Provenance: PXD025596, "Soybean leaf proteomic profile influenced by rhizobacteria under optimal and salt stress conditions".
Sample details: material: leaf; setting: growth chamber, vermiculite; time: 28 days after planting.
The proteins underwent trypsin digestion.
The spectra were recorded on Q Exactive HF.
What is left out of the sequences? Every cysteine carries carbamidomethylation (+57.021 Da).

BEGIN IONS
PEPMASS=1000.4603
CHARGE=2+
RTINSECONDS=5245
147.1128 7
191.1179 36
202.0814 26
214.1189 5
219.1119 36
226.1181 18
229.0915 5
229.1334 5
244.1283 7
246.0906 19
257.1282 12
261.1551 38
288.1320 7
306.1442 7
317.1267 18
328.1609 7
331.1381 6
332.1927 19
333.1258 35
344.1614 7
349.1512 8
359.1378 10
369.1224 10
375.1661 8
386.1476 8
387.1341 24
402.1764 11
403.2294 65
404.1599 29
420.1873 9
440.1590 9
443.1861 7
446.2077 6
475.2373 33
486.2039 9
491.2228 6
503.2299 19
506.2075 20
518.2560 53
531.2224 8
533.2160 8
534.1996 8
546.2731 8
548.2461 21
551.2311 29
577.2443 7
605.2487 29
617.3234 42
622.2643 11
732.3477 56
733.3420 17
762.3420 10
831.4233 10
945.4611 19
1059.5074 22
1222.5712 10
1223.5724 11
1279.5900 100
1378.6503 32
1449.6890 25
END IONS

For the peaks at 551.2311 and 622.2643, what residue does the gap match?
The spacing of 71.0332 matches alanine (A), whose residue mass is 71.0371.

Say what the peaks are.
147.1128 y1+ +K; 261.1551 y2+ +N; 332.1927 y3+ +A; 403.2294 y4+ +A; 518.2560 y5+ +D; 617.3234 y6+ +V; 732.3477 y7+ +D; 831.4233 y8+ +V; 945.4611 y9+ +N; 1059.5074 y10+ +N; 1222.5712 y11+ +Y; 1279.5900 y12+ +G; 1378.6503 y13+ +V; 1449.6890 y14+ +A; 219.1119 b2+ +AF; 306.1442 b3+ +S; 420.1873 b4+ +N; 551.2311 b5+ +M; 622.2643 b6+ +A; 244.1283 y2-NH3+; 288.1320 b3-H2O+; 402.1764 b4-H2O+; 533.2160 b5-H2O+; 534.1996 b5-NH3+; 191.1179 a2+; 202.0814 int. SN; 214.1189 int. NV; 229.0915 int. NN; 246.0906 int. NM; 317.1267 int. NMA; 328.1609 int. NNV; 331.1381 int. FSN-H2O; 349.1512 int. FSN; 404.1599 int. SNMA; 443.1861 int. NNVD; 491.2228 int. YNNV; 1223.5724 y11+ isotope

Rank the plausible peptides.
AFSNMAVGYNNVDVDAANK
Conf.: confident, 99%

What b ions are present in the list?
b2, b3, b4, b5 and b6.